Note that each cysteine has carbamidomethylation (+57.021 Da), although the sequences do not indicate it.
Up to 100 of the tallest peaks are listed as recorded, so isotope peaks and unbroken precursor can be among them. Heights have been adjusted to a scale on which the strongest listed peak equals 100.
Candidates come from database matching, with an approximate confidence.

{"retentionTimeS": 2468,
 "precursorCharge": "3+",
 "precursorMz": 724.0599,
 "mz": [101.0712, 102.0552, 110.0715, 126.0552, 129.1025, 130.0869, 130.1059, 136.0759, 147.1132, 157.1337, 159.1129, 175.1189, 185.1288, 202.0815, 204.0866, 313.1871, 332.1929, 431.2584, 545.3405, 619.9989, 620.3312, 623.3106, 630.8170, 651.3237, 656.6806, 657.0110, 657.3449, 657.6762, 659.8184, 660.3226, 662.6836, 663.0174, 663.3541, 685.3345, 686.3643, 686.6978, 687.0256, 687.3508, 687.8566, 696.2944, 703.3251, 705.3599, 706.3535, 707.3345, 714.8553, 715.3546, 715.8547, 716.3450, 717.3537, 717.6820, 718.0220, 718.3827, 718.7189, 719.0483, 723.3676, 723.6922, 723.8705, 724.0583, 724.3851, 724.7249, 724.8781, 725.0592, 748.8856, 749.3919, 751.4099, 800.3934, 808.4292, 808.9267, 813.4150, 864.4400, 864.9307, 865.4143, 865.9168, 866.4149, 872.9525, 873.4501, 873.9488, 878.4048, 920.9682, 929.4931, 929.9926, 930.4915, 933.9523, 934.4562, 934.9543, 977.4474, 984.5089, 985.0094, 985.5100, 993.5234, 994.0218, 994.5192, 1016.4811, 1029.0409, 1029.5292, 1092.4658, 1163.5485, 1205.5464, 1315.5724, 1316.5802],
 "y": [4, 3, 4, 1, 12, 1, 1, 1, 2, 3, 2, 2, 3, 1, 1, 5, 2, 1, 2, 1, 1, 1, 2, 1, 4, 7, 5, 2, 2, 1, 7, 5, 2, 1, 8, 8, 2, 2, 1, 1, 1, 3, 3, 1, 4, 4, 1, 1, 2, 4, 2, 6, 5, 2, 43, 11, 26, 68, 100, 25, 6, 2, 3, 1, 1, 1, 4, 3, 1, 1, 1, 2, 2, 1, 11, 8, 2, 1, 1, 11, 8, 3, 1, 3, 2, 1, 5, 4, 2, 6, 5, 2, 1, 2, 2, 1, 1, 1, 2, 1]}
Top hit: LAQIENKLSERNNDEKLR (99%)
Mods: none | Formula: C90H156N30O32 | Precursor error: +3.5 ppm | Explained intensity: 40% | Bonds covered: 9 of 17 | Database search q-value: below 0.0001 | Measured neutral mass: 2169.158 Da
Annotated peaks: imm(Q) 101.07, imm(E) 102.06, a2 157.13, y1 175.12, b2 185.13, b3 313.19, y4 545.34, y15+++ 620.00, y15+++ isotope 620.33, y10++ 630.82, y16+++ 662.68, y16+++ isotope 663.02, y16+++ 2nd isotope 663.35, y17+++ 686.36, y17+++ isotope 686.70, precursor-NH3+++ 718.38, precursor-NH3+++ isotope 718.72, precursor-NH3+++ 2nd isotope 719.05, precursor+++ 724.06, y12++ 751.41, y13++ 808.43, y13++ isotope 808.93, b14++ 813.42, y14-NH3++ 864.44, y14++ 872.95, y14++ isotope 873.45, y14++ 2nd isotope 873.95, y15++ 929.49, y15++ isotope 929.99, y15++ 2nd isotope 930.49, y16-H2O++ 984.51, y16-H2O++ isotope 985.01, y16-H2O++ 2nd isotope 985.51, y16++ 993.52, y16++ isotope 994.02, y16++ 2nd isotope 994.52, y17++ 1029.04

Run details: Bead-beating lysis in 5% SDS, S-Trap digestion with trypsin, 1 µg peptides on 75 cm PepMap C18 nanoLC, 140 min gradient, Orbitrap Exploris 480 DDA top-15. Sample conditions: material: tempeh; extract: SDS lysate, S-Trap tryptic peptides. Digest: trypsin. Mass spectrometer Orbitrap Exploris 480, fragmentation HCD.